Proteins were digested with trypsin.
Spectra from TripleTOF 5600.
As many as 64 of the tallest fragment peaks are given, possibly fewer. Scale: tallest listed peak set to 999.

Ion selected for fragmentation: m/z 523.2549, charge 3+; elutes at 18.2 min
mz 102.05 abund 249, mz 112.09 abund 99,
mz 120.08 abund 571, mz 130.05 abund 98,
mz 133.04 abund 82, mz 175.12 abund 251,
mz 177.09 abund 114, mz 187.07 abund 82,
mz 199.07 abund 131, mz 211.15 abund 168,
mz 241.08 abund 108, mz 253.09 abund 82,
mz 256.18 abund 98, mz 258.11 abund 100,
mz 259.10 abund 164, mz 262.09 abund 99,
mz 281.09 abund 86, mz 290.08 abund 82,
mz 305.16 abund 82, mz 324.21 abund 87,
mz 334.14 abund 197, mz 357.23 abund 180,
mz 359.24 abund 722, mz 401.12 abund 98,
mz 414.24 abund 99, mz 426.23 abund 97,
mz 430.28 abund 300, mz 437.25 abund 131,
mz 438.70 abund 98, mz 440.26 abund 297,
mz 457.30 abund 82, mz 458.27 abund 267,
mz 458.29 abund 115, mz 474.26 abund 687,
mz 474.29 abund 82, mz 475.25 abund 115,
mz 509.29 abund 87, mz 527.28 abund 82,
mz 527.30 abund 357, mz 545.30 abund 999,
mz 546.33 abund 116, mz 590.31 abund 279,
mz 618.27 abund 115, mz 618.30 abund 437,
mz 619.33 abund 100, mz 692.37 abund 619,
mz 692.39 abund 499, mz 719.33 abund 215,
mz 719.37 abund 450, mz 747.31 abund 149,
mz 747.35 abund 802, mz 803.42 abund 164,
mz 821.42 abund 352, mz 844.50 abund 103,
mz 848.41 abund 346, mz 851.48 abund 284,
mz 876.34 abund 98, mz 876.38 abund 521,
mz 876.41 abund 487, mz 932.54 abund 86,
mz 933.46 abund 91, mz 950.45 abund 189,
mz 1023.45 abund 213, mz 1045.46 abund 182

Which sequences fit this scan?
1. RVTTC(+57.02)EEFADALR | 0.99

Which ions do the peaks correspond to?
y1 175.12
y3 359.24
y4 474.26
y5 545.30
y6 692.37
y7 821.42
y8 950.45
b2 256.18
b3 357.23
b4 458.27
b5 618.30
b6 747.35
b7 876.38
b7(2+) 438.70
b8 1023.45
y5-H2O 527.30
y7-H2O 803.42
b2-NH3(2+) 120.08
b4-H2O 440.26
a4 430.28
a5 590.31
internal AD 187.07
internal ADA 258.11
internal TC(+57.02) 262.09
internal C(+57.02)E 290.08
imm E 102.05
imm R-NH3 112.09
imm C(cam) 133.04

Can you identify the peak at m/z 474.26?
Ion y4 is the peak at m/z 474.26: the last 4 residues (DALR), charge 1+.